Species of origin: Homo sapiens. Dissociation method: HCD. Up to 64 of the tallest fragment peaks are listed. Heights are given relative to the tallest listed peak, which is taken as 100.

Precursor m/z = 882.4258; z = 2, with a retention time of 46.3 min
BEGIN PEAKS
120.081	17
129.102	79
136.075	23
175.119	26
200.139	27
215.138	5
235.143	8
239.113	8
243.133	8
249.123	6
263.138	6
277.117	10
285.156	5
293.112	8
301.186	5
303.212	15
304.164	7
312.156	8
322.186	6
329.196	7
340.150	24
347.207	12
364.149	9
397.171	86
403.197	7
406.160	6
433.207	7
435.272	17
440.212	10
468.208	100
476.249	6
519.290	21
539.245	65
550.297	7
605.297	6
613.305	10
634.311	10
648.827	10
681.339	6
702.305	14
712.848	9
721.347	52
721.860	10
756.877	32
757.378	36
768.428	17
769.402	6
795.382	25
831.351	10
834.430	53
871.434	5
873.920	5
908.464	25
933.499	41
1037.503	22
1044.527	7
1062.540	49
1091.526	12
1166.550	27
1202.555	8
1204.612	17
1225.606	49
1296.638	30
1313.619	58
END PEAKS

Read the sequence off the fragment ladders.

Taking the precursor at m/z 882.4258 with its charge of 2+, we get a neutral mass of 1762.837 Da.

In the y series, reading runs from the C-terminus and begins at water plus a proton (19.018):
y1 175.119: +156.101 = R
y2 303.212: +128.093 = K
y4 519.290: +216.078 = a gap, perhaps D + T, or E + S
y5 634.311: +115.021 = D
y6 721.347: +87.036 = S
y7 834.430: +113.083 = L/I
y8 933.499: +99.069 = V
y9 1062.540: +129.041 = E
y10 1225.606: +163.066 = Y
y11 1296.638: +71.032 = A
From the final y ion to the full peptide (MH+): 467.21 = residues not identified by this step

Beginning at a proton (1.007), read the b ions from the N-terminus:
b ion 340.150: +339.143 = residues not identified by this step
b ion 397.171: +57.021 = G
b ion 468.208: +71.037 = A
b ion 539.245: +71.037 = A
b ion 702.305: +163.060 = Y
b ion 831.351: +129.046 = E

The steps fix <gap 339.143>GAAYEVLSD<gap 216.078>KR, where a mass stands for residues that they leave open. Any L could be I.

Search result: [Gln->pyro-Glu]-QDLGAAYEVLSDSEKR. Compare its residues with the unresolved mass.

339.143: [Gln->pyro-Glu]-QDL, 339.143 by calculation
216.078: SE, 216.075 by calculation
Its calculated mass is 1762.837 Da, and the precursor gives 1762.837.

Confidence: 99%
Peak annotations:
136.075 imm. Y
175.119 y1
293.112 int(YE)
303.212 y2
312.156 a3
340.150 b3
364.149 int(AYE)
397.171 b4
440.212 a5
468.208 b5
519.290 y4
539.245 b6
613.305 y10++
634.311 y5
648.827 y11++
702.305 b7
712.848 y13++
721.347 y6
769.402 y14++
831.351 b8
834.430 y7
873.920 parent-NH3++
933.499 y8
1044.527 y9-H2O
1062.540 y9
1225.606 y10
1296.638 y11